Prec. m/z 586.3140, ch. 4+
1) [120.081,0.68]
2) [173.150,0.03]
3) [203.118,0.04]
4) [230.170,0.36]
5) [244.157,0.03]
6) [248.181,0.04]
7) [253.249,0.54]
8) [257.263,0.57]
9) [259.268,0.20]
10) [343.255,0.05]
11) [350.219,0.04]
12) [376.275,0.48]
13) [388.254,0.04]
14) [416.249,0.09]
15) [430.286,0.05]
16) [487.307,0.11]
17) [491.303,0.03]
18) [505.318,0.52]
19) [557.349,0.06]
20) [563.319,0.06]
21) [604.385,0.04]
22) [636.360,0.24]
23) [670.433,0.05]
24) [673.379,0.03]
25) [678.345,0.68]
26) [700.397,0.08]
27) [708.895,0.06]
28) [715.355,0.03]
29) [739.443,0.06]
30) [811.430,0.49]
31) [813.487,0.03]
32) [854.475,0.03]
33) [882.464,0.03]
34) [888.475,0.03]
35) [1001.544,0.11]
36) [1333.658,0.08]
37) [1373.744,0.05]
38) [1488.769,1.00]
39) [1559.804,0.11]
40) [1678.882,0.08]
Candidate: (tmt)-WFDPLRESLDAFMEK(tmt)
Reliability: 99%
Other possibilities: none found
PTMs: a TMT 6/10/11-plex tag on the N-terminus and a TMT 6/10/11-plex tag on K15
Elemental formula: C103[13C]8H166N22[15N]2O29S
Monoisotopic mass: 2341.2182 Da
Precursor error: +3.7 ppm
Intensity explained: 61%
From protein: argininosuccinate synthase (KIW84_054050, A0A9D4WWL8)
Residues: 397-411
Protein's organism: Pisum sativum
What each peak is:
1) [120.081,0.68] F immonium
2) [173.150,0.03] unassigned
3) [203.118,0.04] unassigned
4) [230.170,0.36] intact tag
5) [244.157,0.03] y2-H2O^2
6) [248.181,0.04] unassigned
7) [253.249,0.54] unassigned
8) [257.263,0.57] unassigned
9) [259.268,0.20] unassigned
10) [343.255,0.05] unassigned
11) [350.219,0.04] unassigned
12) [376.275,0.48] y1
13) [388.254,0.04] a1
14) [416.249,0.09] b1
15) [430.286,0.05] unassigned
16) [487.307,0.11] y2-H2O
17) [491.303,0.03] unassigned
18) [505.318,0.52] y2
19) [557.349,0.06] unassigned
20) [563.319,0.06] b2
21) [604.385,0.04] unassigned
22) [636.360,0.24] y3
23) [670.433,0.05] unassigned
24) [673.379,0.03] unassigned
25) [678.345,0.68] b3
26) [700.397,0.08] unassigned
27) [708.895,0.06] unassigned
28) [715.355,0.03] unassigned
29) [739.443,0.06] unassigned
30) [811.430,0.49] unassigned
31) [813.487,0.03] unassigned
32) [854.475,0.03] unassigned
33) [882.464,0.03] unassigned
34) [888.475,0.03] b5
35) [1001.544,0.11] unassigned
36) [1333.658,0.08] unassigned
37) [1373.744,0.05] b9
38) [1488.769,1.00] b10
39) [1559.804,0.11] b11
40) [1678.882,0.08] unassigned

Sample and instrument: Organism(s): Lathyrus oleraceus subsp. oleraceus. The sample: material: seed protein isolate. Enzyme: trypsin. Spectrometer: Q Exactive.